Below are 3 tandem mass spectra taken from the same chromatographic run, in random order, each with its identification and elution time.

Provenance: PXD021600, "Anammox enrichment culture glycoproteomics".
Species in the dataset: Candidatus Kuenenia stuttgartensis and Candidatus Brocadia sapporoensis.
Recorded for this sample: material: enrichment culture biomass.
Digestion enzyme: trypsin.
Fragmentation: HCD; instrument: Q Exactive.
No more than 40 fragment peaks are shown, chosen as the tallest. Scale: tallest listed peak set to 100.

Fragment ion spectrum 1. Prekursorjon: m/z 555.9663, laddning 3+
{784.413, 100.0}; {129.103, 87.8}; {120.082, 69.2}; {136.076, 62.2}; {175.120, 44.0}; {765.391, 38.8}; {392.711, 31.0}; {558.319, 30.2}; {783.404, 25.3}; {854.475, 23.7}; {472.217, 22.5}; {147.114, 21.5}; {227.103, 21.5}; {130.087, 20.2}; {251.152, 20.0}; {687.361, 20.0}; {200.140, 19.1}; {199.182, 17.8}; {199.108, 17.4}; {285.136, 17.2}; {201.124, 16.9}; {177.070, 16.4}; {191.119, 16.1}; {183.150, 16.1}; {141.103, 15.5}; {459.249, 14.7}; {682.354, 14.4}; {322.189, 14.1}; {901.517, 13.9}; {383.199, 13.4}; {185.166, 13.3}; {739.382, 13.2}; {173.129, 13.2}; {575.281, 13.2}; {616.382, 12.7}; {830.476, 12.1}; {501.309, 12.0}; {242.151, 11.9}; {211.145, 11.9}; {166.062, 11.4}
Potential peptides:
1. GREEPLTVPEVHFR - 99%
Ions assigned: y(1) +R = 175.120, y(2) +F = 322.189, y(3) +H = 459.249, y(4) +V = 558.319, y(5) +E = 687.361, y(6) +P = 784.413, y(6)^2 = 392.711, b(4) = 472.217, b(5)^2 +P = 285.136, b(6) +L = 682.354, b(7) +T = 783.404, b(7)-18 = 765.391, b(7)-18^2 = 383.199, int. TV-28 = 173.129, int. PL-28 = 183.150, int. EP-28 = 199.108, int. TV = 201.124, int. PL = 211.145, int. EP = 227.103, immonium F = 120.082
RT (min): 54.0

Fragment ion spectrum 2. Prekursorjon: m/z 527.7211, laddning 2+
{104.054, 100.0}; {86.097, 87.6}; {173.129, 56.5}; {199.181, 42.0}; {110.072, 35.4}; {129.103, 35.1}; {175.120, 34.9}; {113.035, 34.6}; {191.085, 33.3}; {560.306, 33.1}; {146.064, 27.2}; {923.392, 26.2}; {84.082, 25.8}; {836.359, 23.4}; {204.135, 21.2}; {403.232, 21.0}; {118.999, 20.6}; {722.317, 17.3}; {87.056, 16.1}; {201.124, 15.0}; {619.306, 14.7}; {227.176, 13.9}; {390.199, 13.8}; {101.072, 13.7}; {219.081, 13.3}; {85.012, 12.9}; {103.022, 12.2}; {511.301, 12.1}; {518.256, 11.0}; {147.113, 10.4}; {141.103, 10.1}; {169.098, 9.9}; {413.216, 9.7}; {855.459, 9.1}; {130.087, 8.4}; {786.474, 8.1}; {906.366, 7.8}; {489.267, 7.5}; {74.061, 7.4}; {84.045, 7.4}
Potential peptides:
1. MSNCTDVER - 99%
Ions assigned: y(1) +R = 175.120, y(3) +VE = 403.232, y(4) +D = 518.256, y(5) +T = 619.306, y(6) +C = 722.317, y(7) +N = 836.359, y(8) +S = 923.392, b(2) +MS = 219.081, y(8)-17 = 906.366, a(2) = 191.085, immonium T = 74.061, immonium E-18 = 84.045, immonium N = 87.056, immonium M = 104.054
RT (min): 17.8

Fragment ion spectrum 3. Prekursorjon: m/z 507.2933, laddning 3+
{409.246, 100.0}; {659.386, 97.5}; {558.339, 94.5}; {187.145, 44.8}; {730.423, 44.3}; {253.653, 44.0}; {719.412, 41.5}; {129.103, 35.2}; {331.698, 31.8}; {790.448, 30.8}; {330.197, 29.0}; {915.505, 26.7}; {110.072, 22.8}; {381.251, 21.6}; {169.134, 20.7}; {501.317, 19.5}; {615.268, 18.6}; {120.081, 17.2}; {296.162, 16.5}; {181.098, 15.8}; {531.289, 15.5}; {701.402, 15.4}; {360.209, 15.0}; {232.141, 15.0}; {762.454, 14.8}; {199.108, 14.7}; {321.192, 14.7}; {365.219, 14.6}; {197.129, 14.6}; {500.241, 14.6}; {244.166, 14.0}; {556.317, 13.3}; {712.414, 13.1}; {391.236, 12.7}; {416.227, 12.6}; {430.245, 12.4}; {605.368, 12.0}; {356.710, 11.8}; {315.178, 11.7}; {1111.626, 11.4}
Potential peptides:
1. PPTIPVGGAATGTRPK - 98%
Ions assigned: y(2) +PK = 244.166, y(4) +TR = 501.317, y(5) +G = 558.339, y(6) +T = 659.386, y(6)^2 = 330.197, y(7) +A = 730.423, y(10) +GGA = 915.505, y(12) +PV = 1111.626, y(12)^2 = 556.317, b(3) +PPT = 296.162, b(4) +I = 409.246, b(6) +PV = 605.368, b(8) +GG = 719.412, b(9) +A = 790.448, y(1)-18 = 129.103, y(6)-18^2 = 321.192, y(7)-18 = 712.414, y(7)-18^2 = 356.710, b(4)-18 = 391.236, b(8)-18 = 701.402, a(4) = 381.251, a(9) = 762.454, int. PV-28 = 169.134, int. PT-18 = 181.098, int. PV = 197.129, int. PT = 199.108, int. GTR = 315.178, int. TGTR = 416.227
RT (min): 33.9